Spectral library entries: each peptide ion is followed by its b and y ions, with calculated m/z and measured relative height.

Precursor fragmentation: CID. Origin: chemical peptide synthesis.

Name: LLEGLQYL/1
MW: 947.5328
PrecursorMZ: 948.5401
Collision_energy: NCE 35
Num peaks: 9
413.239 3 b4
423.224 5 y3
526.324 9 b5
536.308 1 y4
593.329 3 y5
654.382 37 b6
722.372 12 y6
817.445 100 b7
835.456 5 y7

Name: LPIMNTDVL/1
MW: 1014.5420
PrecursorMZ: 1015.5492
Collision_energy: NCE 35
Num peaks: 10
324.228 2 b3
455.269 7 b4
561.288 20 y5
569.312 17 b5
670.359 11 b6
692.328 11 y6
785.386 91 b7
805.412 2 y7
884.455 100 b8
902.465 14 y8

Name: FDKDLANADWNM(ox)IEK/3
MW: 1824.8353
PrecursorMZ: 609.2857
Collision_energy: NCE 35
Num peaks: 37
263.103 7 b2
268.641 2 y4^2
276.155 14 y2
310.158 3 b5^2
325.663 3 y5^2
345.676 3 b6^2
389.239 13 y3
391.198 8 b3
402.698 17 b7^2
418.702 42 y6^2
438.217 35 b8^2
476.216 35 y7^2
495.730 100 b9^2
506.225 8 b4
511.734 39 y8^2
536.275 21 y4
568.756 18 y9^2
588.770 64 b10^2
604.274 3 y10^2
619.309 7 b5
645.791 10 b11^2
650.318 75 y5
660.816 4 y11^2
690.346 36 b6
718.330 6 y12^2
719.309 13 b12^2
775.851 15 b13^2
782.377 30 y13^2
804.389 24 b7
836.397 69 y6
839.891 4 y14^2
840.372 98 b14^2
875.426 14 b8
951.424 53 y7
990.453 28 b9
1022.461 12 y8
1136.504 2 y9

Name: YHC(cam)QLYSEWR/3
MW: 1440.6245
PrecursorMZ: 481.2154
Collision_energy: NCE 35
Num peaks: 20
175.119 1 y1
289.140 12 y4^2
295.113 3 b4^2
301.130 4 b2
351.655 41 b5^2
361.198 23 y2
370.672 27 y5^2
427.214 2 y6^2
433.187 96 b6^2
461.160 1 b3
476.703 1 b7^2
490.241 15 y3
491.243 2 y7^2
541.224 9 b8^2
571.258 1 y8^2
577.273 100 y4
589.219 14 b4
702.303 26 b5
740.336 43 y5
865.366 7 b6